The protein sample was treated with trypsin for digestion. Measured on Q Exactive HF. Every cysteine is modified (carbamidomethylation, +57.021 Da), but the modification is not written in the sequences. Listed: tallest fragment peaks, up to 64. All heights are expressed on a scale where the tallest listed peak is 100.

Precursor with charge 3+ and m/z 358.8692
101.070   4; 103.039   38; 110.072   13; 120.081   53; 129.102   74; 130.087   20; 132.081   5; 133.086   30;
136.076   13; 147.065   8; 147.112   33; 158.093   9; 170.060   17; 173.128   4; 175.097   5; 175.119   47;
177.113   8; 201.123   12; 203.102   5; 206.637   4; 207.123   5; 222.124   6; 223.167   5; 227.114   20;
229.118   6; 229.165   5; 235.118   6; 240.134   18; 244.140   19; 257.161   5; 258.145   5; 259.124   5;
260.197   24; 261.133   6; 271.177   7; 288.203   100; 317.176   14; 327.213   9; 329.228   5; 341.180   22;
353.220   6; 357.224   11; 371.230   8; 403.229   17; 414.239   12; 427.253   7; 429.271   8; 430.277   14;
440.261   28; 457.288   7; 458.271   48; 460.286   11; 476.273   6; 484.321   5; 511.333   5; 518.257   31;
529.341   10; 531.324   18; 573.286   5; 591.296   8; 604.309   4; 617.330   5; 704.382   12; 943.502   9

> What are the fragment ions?
y1 +R 175.12
y2 +I 288.20
y3 +D 403.23
y4 +D 518.26
y5 +V 617.33
b2 +SR 244.14
b3 +L 357.22
b4 +T 458.27
y1-17 158.09
y2-17 271.18
b2-17 227.11
b4-18 440.26
a3 329.23
a4 430.28

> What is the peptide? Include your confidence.
1) SRLTVDDIR - secure

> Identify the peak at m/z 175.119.
The signal at m/z 175.119 corresponds to y1, namely the last residue (R), charge 1+.

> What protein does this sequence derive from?
Glucose-6-phosphate 1-dehydrogenase X (G6pdx, Q00612), residues 73 to 81.

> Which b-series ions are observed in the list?
b2, b3 and b4.